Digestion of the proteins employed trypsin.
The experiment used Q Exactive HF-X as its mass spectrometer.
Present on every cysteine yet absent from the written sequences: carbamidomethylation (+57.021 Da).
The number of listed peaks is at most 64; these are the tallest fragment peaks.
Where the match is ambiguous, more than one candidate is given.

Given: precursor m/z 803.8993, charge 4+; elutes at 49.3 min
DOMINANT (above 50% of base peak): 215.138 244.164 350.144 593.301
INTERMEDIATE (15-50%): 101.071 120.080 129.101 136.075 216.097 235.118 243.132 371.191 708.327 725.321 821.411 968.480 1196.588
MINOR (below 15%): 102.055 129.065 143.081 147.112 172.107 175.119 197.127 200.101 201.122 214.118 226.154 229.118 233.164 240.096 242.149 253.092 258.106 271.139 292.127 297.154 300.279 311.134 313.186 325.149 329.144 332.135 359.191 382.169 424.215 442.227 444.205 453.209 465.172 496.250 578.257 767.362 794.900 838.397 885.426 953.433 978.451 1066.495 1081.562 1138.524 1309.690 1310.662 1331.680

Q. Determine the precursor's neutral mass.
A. Neutral mass: 3211.568 Da; formula: (m/z − 1.00728) × 4.

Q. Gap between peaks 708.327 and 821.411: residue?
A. Subtraction gives 113.084, which matches the residue mass of leucine or isoleucine (L/I) (113.084).

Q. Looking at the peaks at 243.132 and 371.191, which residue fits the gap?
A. Subtraction gives 128.059, which matches the residue mass of glutamine (Q) (128.059).

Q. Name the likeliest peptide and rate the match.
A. IEQAAAVENDKDLYQSQLDIFLDPHDPK, probability 99%

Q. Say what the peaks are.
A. {"y1+ +K": 147.112, "y2+ +P": 244.164, "y3+ +D": 359.191, "y4+ +H": 496.250, "y5+ +P": 593.301, "y5++": 297.154, "y6+ +D": 708.327, "y7+ +L": 821.411, "y8+ +F": 968.480, "y9+ +I": 1081.562, "y10+ +D": 1196.588, "b2+ +IE": 243.132, "b3+ +Q": 371.191, "b4+ +A": 442.227, "y1-H2O+": 129.101, "y2-H2O+": 226.154, "b4-H2O+": 424.215, "a2+": 215.138, "int. AA": 143.081, "int. QA-CO": 172.107, "int. QA": 200.101, "int. VE-CO": 201.122, "int. AAA": 214.118, "int. QS": 216.097, "int. VE": 229.118, "int. PH": 235.118, "int. EQ-H2O": 240.096, "int. QL": 242.149, "int. HD": 253.092, "int. EQ": 258.106, "int. QAA": 271.139, "int. YQ": 292.127, "int. EQA-H2O": 311.134, "int. AAAV": 313.186, "int. EQA": 329.144, "int. DPH": 350.144, "int. SQLD": 444.205, "int. DPHD": 465.172, "imm Q": 101.071, "imm E": 102.055, "imm F": 120.080, "imm Y": 136.075}

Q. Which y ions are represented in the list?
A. y1, y2, y3, y4, y5, y6, y7, y8, y9 and y10.